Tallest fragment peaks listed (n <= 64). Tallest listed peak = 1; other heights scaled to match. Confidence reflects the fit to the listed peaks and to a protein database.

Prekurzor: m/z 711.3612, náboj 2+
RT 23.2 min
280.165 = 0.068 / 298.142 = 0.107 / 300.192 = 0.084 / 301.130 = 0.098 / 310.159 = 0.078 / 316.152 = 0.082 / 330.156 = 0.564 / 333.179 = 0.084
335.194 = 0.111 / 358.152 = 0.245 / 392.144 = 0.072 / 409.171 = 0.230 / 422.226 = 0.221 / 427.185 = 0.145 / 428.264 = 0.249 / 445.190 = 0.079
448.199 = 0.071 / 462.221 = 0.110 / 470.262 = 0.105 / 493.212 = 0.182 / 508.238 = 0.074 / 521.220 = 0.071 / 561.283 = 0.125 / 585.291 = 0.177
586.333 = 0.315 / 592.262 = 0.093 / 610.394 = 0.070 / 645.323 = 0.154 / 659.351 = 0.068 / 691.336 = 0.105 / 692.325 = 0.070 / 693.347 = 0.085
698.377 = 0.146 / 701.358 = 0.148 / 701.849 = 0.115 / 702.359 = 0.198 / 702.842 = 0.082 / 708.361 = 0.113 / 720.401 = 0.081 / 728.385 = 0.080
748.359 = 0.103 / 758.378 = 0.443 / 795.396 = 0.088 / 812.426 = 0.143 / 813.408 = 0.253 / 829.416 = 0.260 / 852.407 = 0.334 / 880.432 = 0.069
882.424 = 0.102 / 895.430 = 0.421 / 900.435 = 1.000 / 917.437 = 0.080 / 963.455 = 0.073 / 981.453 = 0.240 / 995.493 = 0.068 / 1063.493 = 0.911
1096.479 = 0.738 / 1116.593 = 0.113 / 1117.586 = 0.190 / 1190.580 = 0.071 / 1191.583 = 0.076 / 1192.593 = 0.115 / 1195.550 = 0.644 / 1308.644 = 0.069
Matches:
1) LLVDEGSFVEDAK, 99%
PTMs: none
Theoretical neutral mass: 1420.7086 Da
Error: -0.5 ppm
Matched intensity: 26%
Bonds covered: 10 of 12
Peak annotations:
- y3+, 333.18
- y4+, 462.22
- y5+, 561.28
- y6+, 708.36
- y7+, 795.40
- y8+, 852.41
- y9+, 981.45
- y10+, 1096.48
- y11+, 1195.55
- y12+, 1308.64
- y3-NH3+, 316.15
- y4-NH3+, 445.19
- y6-NH3+, 691.34
- y9-H2O+, 963.46
- parent-H2O++, 702.36
- parent-NH3++, 702.84
Looks chimeric with: VTDEFVKPTVLAAGDGTPVGR/3 at m/z 710.38, with y4+ 428.26, y6+ 586.33, b5+ 592.26, y7+ 701.36, y8+ 758.38, y9+ 829.42, b10+ 1116.59

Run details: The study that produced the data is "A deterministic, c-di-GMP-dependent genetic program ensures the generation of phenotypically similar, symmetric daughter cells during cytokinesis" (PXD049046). Sample origin: Myxococcus xanthus. Conditions of this sample: material: cells; treatment: biotin 100 µM and cephalexin 35 µg/ml; time: 4 h; medium: 1% CTT liquid medium; extract: streptavidin enrichment of biotinylated proteins, on-bead tryptic digest. Proteolysis: trypsin. Mass spectrometer Orbitrap Exploris 480, fragmentation HCD.